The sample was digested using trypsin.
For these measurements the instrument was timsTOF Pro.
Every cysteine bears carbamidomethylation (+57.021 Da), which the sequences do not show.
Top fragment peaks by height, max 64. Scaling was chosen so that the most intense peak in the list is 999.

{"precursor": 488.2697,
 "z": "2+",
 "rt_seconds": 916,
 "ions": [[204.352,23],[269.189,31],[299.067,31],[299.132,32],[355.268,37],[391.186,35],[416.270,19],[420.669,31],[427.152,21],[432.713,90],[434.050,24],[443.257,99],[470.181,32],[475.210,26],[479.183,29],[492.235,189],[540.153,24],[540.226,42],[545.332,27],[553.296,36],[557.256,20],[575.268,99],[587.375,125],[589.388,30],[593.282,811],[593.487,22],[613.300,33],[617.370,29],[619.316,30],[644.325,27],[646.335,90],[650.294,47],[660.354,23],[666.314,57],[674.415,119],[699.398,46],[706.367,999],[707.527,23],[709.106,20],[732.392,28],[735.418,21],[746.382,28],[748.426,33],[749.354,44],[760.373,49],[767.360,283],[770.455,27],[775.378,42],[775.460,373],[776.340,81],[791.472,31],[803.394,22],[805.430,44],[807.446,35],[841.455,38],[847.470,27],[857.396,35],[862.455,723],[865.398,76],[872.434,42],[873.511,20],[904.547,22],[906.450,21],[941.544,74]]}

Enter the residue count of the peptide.
The peptide is 9 residues long.

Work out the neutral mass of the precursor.
974.525 Da, calculated as (m/z − 1.00728) × 2.

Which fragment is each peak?
* 391.186 = y3
* 475.210 = y4-NH3
* 492.235 = y4
* 575.268 = y5-H2O
* 593.282 = y5
* 706.367 = y6
* 805.430 = y7
* 862.455 = y8

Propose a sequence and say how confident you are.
{"LGVITTSER": "99%"}

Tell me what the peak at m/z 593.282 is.
Peak m/z 593.282 -> y5: the last 5 residues (TTSER), charge 1+.

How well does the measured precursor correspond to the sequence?
We calculate m/z 488.2771, so the error is -15.2 ppm.

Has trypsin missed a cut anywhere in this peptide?
Zero missed sites.